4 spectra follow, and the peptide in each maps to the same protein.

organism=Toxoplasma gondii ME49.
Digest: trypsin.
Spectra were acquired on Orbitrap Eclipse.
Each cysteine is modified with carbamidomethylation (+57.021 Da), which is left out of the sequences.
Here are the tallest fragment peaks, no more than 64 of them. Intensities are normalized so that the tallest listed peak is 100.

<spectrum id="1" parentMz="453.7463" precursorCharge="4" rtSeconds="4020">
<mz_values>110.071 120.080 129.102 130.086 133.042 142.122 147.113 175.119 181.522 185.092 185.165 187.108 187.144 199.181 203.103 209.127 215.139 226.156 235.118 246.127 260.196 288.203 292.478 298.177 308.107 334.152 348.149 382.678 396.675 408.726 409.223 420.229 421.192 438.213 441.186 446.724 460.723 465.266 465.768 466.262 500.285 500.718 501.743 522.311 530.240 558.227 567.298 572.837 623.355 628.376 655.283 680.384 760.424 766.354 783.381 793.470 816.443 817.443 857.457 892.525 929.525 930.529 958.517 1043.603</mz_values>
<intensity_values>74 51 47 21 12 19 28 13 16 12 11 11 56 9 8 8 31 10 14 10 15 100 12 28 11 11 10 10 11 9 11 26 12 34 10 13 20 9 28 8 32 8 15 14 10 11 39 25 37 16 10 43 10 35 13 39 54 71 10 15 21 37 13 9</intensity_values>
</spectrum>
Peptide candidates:
* KPHSGEFHVLLFCLK	0.99
Peak labels: y1 (147.113) | y2 (260.196) | y3 (420.229) | y4 (567.298) | y5 (680.384) | y6 (793.470) | b2 (226.156) | b7 (783.381) | b8++ (460.723) | y1-H2O (129.102) | y1-NH3 (130.086) | b2-NH3 (209.127) | b7-NH3 (766.354) | b9-NH3++ (501.743) | internal LFC (421.192) | internal PHSGEF (655.283) | Imm-H (110.071) | Imm-F (120.080) | Imm-C(cam) (133.042)
Likely co-fragmented peptide: ITTLLGMKPDLR, 3+, precursor 453.27. Ions: y1 (175.119) | b2 (215.139) | y2 (288.203) | y4 (500.285) | y5 (628.376) | y7 (816.443) | y8 (929.525)

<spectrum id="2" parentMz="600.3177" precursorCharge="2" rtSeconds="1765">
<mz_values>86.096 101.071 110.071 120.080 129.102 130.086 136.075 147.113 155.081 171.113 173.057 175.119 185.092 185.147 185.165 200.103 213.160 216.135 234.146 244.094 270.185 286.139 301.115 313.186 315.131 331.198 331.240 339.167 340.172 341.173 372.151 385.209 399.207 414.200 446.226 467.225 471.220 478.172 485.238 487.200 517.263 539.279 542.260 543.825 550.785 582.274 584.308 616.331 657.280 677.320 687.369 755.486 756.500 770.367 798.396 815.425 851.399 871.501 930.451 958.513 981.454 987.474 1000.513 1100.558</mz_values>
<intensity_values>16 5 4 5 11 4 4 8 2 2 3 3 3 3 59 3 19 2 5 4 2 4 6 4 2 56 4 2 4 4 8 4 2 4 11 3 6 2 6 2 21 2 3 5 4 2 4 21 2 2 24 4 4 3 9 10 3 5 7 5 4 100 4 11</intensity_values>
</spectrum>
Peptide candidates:
* VLGDQAVADPSK	0.99
Peak labels: y1 (147.113) | y2 (234.146) | y3 (331.198) | y4 (446.226) | y5 (517.263) | y6 (616.331) | y7 (687.369) | y8 (815.425) | y9 (930.451) | y10 (987.474) | y11 (1100.558) | y11++ (550.785) | b2 (213.160) | b3 (270.185) | b4 (385.209) | b6 (584.308) | y1-H2O (129.102) | y1-NH3 (130.086) | y2-H2O (216.135) | y3-H2O (313.186) | y8-NH3 (798.396) | y8-H2O++ (399.207) | y10-H2O++ (485.238) | a2 (185.165) | internal LG (171.113) | internal GD (173.057) | internal PS (185.092) | internal QA (200.103) | internal DQ (244.094) | internal LGD (286.139) | internal GDQ (301.115) | internal DQA (315.131) | internal GDQA (372.151) | internal LGDQ (414.200) | Imm-L/I (86.096) | Imm-Q (101.071)

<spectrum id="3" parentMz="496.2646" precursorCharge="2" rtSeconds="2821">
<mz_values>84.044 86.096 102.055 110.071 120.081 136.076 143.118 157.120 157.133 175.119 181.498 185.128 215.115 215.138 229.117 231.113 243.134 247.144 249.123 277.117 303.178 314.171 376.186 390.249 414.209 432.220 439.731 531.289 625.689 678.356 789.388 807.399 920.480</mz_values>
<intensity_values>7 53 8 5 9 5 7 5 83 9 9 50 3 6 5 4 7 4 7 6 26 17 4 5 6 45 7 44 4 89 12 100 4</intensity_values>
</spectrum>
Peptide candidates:
* ALEFVEAGR	0.99
Peak labels: y1 (175.119) | y3 (303.178) | y4 (432.220) | y5 (531.289) | y6 (678.356) | y7 (807.399) | y8 (920.480) | b2 (185.128) | b3 (314.171) | y2-NH3 (215.115) | y4-H2O (414.209) | y7-H2O (789.388) | a2 (157.133) | internal LE-CO (215.138) | internal VE (229.117) | internal LE (243.134) | internal FV (247.144) | internal EF-CO (249.123) | internal EF (277.117) | internal EFV (376.186) | Imm-E-H2O (84.044) | Imm-L/I (86.096) | Imm-E (102.055) | Imm-F (120.081)

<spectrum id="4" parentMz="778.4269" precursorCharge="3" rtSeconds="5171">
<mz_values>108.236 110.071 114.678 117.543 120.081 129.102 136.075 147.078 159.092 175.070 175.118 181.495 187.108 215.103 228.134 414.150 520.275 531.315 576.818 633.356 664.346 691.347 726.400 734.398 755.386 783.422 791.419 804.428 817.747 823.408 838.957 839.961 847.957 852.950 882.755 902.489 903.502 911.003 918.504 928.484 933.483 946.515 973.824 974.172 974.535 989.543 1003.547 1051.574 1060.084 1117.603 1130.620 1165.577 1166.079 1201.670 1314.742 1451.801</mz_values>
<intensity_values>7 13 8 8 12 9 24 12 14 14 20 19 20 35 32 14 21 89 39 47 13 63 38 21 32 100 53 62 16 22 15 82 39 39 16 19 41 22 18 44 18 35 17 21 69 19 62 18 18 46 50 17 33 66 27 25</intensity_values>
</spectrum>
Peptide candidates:
* VDINAQQLHLAGVAVICPSSLK	0.99
Peak labels: y5 (531.315) | y6 (691.347) | y7 (804.428) | y8 (903.502) | y9 (974.535) | y11 (1130.620) | y12 (1201.670) | y13 (1314.742) | y14 (1451.801) | y14++ (726.400) | y17++ (911.003) | y18++ (946.515) | y19++ (1003.547) | y20++ (1060.084) | y21++ (1117.603) | b2 (215.103) | y1-H2O (129.102) | y17-NH3++ (902.489) | y20-NH3++ (1051.574) | a2 (187.108) | internal SS-CO (147.078) | internal SS (175.070) | internal IN (228.134) | Imm-H (110.071)

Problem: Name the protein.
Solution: Pre-mRNA processing factor PRP3 (TGME49_219790, S8EQT4).

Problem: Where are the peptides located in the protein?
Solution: ALEFVEAGR (307-315), VLGDQAVADPSK (491-502), KPHSGEFHVLLFCLK (543-557), VDINAQQLHLAGVAVICPSSLK (568-589).

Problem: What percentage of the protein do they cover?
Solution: Together they cover 58 out of 694 residues (8%).